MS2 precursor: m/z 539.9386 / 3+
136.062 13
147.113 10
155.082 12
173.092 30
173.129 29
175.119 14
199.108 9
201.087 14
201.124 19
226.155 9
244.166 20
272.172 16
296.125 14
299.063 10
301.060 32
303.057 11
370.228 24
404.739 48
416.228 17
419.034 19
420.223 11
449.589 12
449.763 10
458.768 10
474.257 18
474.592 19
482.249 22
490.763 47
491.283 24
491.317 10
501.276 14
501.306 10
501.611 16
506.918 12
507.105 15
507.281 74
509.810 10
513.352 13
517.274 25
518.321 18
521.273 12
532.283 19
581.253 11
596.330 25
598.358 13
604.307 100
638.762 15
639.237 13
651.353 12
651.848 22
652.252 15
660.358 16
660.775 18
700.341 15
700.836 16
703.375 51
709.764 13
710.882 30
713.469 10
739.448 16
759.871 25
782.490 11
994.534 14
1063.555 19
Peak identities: y1 = 175.119 | y2 = 272.172 | y4 = 416.228 | y5 = 517.274 | y6 = 604.307 | y7 = 703.375 | y9 = 994.534 | y13++ = 759.871 | y13+++ = 506.918 | b2 = 201.124 | y10-H3PO4 = 1063.555 | y10-H3PO4++ = 532.283 | y12-H3PO4++ = 660.358 | y12-H2O++ = 700.341 | y12-NH3++ = 700.836 | y13-H3PO4++ = 710.882 | b8-H3PO4++ = 458.768 | a2 = 173.129 | precursor-H3PO4+++ = 507.281 | internal-GP = 155.082
Best match: VTQKS(ph)YKVSTSGPR, probability 0.99
Mods: phosphorylation on S5; Formula: C66H113N20O25P; Theoretical neutral mass: 1616.7923 Da; Mass error: +1.0 ppm; Cleavages seen: 9 of 13; Measured neutral mass: 1616.794 Da

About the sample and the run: Species listed for the study: Saccharomyces cerevisiae and Homo sapiens. Sample details: extract: phosphopeptides (Fe(III)-IMAC enrichment). The spectra were recorded on Orbitrap Fusion Lumos.